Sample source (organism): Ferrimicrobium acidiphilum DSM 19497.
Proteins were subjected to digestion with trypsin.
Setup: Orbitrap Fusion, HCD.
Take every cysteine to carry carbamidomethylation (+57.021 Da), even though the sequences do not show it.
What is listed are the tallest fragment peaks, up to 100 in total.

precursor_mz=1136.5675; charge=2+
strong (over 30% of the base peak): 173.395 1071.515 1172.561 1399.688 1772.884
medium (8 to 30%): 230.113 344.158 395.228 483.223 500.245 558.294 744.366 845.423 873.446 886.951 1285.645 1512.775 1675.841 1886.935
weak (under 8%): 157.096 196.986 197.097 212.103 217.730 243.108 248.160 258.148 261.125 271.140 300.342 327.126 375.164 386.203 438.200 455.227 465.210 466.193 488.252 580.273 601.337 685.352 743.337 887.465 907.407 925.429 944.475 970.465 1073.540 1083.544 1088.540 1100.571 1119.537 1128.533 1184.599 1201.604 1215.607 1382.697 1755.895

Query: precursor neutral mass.
Neutral mass = 2 × (m/z − 1.00728) = 2271.120 Da.

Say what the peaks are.
  248.16 y(2) +TK
  395.23 y(3) +F
  558.29 y(4) +Y
  744.37 y(5) +W
  845.42 y(6) +T
  1071.52 y(8) +PE
  1172.56 y(9) +T
  1285.65 y(10) +L
  1399.69 y(11) +N
  1512.78 y(12) +L
  1675.84 y(13) +Y
  1772.88 y(14) +P
  886.95 y(14)++
  1886.94 y(15) +N
  157.10 b(2) +GV
  258.15 b(3) +T
  386.20 b(4) +Q
  500.25 b(5) +N
  873.45 b(8) +PYL
  1100.57 b(10) +NL
  483.22 b(5)-NH3
  580.27 b(6)-NH3
  743.34 b(7)-NH3
  970.47 b(9)-NH3
  1083.54 b(10)-NH3
  1184.60 b(11)-NH3
  212.10 internal NP
  230.11 internal TQ
  243.11 internal QN
  261.13 internal PY
  344.16 internal TQN
  375.16 internal NPY
  488.25 internal NPYL
  601.34 internal PYLNL

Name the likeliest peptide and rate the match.
GVTQNPYLNLTPETWYFTK 0.99